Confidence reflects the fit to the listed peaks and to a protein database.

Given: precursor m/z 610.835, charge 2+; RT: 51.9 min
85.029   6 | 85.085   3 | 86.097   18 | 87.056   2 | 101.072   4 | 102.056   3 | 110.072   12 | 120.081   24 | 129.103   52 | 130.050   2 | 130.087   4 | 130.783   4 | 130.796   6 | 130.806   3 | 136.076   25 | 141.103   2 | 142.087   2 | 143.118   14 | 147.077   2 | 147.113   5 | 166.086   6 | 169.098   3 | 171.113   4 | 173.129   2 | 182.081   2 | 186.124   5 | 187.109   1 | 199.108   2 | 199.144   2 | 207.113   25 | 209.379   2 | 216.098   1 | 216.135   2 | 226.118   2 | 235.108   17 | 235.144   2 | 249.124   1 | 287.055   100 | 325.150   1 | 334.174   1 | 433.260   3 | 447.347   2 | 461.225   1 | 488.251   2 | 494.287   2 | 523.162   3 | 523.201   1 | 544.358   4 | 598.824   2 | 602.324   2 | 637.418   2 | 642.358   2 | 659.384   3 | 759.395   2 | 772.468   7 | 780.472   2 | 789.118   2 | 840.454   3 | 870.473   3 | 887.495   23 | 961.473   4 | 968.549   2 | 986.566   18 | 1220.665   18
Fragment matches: 129.103 y1-H2O, 207.113 a2, 136.076 Y immonium, 887.495 y7, 986.566 y8, 86.097 L/I immonium, 1220.665 prec, 235.108 b2, 772.468 y6, 147.113 y1, 961.473 b8, 101.072 Q immonium, 544.358 y4, 130.087 y1-NH3, 659.384 y5, 870.473 y7-NH3, 968.549 y8-H2O, 602.324 prec-NH3²⁺, 642.358 y5-NH3, 334.174 b3
Top candidate: AYVDLDRQLK (confidence 0.99)
Mods: none; Chemical formula: C54H89N15O17; Calculated monoisotopic mass: 1219.6561 Da; Backbone bonds with an ion: 7 of 9; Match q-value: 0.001; Species: Homo sapiens; Measured neutral mass: 1219.655 Da; Residues the ladder does not order: A1-Y2, R7-Q8

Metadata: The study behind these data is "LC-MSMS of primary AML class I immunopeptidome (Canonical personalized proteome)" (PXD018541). The material is from Homo sapiens. Recorded for this sample: material: leukemic blasts; clinical group: acute myeloid leukemia; extract: MHC class I peptides. Was there a digestion step? No, the peptides were measured without protease treatment. The measurements were made on Q Exactive HF.